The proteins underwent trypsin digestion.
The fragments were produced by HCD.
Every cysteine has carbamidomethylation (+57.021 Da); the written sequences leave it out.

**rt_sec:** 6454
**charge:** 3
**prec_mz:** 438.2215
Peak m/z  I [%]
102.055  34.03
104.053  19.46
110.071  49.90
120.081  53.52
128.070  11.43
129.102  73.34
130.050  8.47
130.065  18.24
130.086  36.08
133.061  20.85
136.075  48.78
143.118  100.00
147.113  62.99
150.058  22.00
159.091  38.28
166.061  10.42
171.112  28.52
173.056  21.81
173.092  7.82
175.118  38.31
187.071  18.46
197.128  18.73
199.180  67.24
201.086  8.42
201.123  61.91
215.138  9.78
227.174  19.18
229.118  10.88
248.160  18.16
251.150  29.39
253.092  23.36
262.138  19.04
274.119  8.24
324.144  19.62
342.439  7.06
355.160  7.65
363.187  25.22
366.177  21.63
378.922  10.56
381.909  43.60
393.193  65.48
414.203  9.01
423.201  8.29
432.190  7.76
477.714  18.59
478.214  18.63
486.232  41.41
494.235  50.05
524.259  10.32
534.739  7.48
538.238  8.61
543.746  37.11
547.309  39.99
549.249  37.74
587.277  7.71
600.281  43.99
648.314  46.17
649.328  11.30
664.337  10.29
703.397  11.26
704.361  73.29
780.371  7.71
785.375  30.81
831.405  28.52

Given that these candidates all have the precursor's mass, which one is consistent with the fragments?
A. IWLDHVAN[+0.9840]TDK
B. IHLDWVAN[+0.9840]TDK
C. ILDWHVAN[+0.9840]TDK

(C)
Matching b and y ions: 9 for A, 8 for B and 12 for C.

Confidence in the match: high
Peaks accounted for: 147.113 is y1+, 262.138 is y2+, 363.187 is y3+, 478.214 is y4+, 549.249 is y5+, 648.314 is y6+, 785.375 is y7+, 393.193 is y7++, 486.232 is y8++, 543.746 is y9++, 600.281 is y10++, 227.174 is b2+, 129.102 is y1-H2O+, 130.086 is y1-NH3+, 173.092 is y3-H2O++, 477.714 is y8-NH3++, 534.739 is y9-H2O++, 199.180 is a2+, 423.201 is HVAN[+0.9840] internal, 538.238 is DWHV internal, 110.071 is imm(H), 159.091 is imm(W)